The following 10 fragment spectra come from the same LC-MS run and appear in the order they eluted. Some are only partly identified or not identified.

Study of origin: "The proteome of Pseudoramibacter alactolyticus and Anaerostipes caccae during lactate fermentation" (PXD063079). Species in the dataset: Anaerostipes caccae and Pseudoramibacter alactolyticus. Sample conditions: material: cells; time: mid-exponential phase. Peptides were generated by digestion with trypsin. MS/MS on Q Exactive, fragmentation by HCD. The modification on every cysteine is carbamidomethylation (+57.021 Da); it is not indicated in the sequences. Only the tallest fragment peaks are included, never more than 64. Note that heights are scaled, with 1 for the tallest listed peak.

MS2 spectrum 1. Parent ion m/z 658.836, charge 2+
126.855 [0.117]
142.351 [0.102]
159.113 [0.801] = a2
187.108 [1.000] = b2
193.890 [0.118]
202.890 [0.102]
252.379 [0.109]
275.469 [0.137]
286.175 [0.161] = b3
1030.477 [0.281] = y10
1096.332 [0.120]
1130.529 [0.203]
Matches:
1) SVVSGNTVSHSNK isolated at M+1 | 60%

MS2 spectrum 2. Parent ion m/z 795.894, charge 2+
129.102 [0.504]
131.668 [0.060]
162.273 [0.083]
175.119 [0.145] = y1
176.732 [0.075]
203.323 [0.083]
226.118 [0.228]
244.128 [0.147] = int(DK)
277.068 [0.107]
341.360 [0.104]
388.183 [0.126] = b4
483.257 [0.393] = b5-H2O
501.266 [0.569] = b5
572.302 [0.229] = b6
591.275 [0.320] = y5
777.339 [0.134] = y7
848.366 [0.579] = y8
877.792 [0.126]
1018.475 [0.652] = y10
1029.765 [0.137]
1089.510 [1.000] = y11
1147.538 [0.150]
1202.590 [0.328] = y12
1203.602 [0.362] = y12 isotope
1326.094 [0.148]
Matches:
1) SGDKLAGIAADSAEER isolated at M+1 | 90%
Monoisotopic mass: 1588.7693 Da
Intensity explained: 73%

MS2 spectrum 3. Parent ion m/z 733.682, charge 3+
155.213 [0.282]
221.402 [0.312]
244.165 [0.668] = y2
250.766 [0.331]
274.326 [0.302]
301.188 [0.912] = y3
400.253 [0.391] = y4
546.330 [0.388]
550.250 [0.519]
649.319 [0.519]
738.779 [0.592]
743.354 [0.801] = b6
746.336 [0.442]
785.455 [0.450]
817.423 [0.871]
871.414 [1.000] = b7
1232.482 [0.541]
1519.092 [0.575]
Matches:
1) DGDRIWQCSNCGHIVVGPK isolated at M+1 | 90%
Monoisotopic mass: 2197.0157 Da
Intensity explained: 38%

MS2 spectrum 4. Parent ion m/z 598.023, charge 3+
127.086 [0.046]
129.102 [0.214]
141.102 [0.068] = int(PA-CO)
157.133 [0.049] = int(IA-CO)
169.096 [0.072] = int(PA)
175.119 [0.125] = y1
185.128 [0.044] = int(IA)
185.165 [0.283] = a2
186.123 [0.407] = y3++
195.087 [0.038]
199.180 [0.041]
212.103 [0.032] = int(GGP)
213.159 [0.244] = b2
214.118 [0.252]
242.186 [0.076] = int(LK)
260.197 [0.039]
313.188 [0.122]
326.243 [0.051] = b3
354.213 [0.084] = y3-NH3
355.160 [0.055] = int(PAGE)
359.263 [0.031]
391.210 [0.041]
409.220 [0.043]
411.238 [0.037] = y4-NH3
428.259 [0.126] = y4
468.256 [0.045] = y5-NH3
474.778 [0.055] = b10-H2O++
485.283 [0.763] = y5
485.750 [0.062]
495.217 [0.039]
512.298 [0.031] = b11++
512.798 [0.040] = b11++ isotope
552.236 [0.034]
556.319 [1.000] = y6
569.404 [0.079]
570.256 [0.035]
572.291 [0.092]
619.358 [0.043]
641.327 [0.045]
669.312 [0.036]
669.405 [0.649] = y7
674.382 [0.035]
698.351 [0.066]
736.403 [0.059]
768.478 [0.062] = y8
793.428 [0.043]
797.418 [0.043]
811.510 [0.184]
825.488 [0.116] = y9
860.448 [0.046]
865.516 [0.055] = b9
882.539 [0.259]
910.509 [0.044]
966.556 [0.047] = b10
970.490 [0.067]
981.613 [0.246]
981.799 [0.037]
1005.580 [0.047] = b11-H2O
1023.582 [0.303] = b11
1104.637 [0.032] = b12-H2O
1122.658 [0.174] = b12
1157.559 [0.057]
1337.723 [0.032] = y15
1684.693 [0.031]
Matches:
1) VLLKPAGEGTGVIAGGPVR isolated at M+1 | 99%
Monoisotopic mass: 1790.0414 Da
Intensity explained: 67%

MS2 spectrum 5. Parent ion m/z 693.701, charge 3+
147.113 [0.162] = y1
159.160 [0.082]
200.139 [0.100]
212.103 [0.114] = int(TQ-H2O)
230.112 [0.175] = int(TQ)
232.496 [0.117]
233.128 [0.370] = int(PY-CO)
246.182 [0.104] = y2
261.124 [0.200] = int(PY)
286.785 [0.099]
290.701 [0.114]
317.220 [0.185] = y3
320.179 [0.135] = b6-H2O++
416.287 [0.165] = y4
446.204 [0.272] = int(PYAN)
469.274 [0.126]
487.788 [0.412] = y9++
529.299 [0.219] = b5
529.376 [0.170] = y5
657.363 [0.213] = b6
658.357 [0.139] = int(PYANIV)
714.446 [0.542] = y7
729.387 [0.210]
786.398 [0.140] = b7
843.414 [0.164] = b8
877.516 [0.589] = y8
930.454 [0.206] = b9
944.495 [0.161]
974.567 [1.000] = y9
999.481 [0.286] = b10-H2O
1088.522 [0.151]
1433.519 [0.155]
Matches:
1) KDALTQEGSSSPYANIVAVK isolated at M+1 | 99%
Monoisotopic mass: 2077.0691 Da
Intensity explained: 82%

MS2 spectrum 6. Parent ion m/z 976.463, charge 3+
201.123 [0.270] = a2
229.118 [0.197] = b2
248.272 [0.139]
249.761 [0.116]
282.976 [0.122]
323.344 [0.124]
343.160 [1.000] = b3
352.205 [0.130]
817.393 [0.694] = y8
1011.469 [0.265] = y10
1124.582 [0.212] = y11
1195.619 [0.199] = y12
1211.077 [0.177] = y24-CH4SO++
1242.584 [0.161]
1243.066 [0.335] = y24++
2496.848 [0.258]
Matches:
1) DLNVPM[Oxidation]DKCNVN[Deamidated]GSGIALGHPVGCTGAR isolated at M+1 | 55%
2) DLNVPM[Oxidation]DKCNVNGSGIALGHPVGCTGAR isolated at M+2 | 20%
3) DLNVPM[Oxidation]DKCN[Deamidated]VNGSGIALGHPVGCTGAR isolated at M+1 | 10%

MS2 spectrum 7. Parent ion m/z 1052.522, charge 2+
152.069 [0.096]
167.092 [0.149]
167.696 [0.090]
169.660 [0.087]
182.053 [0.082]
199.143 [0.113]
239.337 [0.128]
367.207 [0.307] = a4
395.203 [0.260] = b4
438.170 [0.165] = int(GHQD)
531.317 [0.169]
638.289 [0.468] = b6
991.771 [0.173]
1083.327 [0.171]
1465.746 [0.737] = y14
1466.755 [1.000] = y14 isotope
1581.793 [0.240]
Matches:
1) SIGHQDPGATSITYMVQAAR isolated at M+1 | 60%

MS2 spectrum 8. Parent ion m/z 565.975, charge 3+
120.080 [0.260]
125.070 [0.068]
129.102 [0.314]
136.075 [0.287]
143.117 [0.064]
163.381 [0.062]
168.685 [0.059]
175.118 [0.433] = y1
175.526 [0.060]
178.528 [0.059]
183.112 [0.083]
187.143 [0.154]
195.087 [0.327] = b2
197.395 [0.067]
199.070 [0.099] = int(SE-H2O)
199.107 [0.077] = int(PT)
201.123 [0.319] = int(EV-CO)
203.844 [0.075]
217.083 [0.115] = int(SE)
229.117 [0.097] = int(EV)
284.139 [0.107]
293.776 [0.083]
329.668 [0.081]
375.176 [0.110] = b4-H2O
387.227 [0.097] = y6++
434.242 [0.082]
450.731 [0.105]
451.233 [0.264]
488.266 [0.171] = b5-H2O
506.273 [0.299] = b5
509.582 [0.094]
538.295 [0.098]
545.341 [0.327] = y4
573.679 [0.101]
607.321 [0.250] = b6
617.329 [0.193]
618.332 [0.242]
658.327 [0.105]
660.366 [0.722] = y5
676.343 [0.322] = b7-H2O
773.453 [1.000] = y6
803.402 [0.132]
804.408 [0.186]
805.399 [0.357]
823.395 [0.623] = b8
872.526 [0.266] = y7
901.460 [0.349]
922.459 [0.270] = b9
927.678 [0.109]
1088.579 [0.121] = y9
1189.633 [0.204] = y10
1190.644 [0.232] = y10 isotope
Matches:
1) HGPTITSEVLDEIKR isolated at M+1 | 99%
Monoisotopic mass: 1693.8999 Da
Intensity explained: 60%

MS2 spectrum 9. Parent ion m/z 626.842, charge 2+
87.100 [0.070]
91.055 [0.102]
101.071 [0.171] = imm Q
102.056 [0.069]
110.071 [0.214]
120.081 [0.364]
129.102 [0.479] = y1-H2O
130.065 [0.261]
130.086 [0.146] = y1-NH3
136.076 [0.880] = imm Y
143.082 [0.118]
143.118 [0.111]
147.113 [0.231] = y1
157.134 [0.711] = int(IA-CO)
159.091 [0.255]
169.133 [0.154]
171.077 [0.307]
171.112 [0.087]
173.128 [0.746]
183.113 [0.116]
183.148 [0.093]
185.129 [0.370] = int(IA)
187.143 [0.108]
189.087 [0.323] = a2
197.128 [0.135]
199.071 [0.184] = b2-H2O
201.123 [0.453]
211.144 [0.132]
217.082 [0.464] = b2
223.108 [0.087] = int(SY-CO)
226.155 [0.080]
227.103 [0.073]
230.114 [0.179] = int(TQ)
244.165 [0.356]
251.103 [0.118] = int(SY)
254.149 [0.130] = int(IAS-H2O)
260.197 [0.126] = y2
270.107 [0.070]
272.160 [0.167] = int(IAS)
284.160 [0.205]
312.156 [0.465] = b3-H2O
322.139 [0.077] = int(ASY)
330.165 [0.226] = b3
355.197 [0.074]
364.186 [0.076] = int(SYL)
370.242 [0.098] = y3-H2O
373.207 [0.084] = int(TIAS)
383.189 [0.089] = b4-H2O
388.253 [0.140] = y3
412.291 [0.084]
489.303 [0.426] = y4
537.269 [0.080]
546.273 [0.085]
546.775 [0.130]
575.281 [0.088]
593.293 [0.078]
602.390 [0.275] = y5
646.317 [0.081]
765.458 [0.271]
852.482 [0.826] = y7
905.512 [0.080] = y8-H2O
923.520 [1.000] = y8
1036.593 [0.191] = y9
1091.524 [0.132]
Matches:
1) N[Deamidated]TIASYLTQIK | 98%
Monoisotopic mass: 1251.6711 Da
Intensity explained: 60%

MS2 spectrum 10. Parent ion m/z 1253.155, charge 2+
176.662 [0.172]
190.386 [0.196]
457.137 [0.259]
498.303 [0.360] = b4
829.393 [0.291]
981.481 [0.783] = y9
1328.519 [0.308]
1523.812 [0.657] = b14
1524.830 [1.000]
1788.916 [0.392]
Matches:
1) LIRDGVPSIVNPFDGYALEMAAR isolated at M+1 | 60%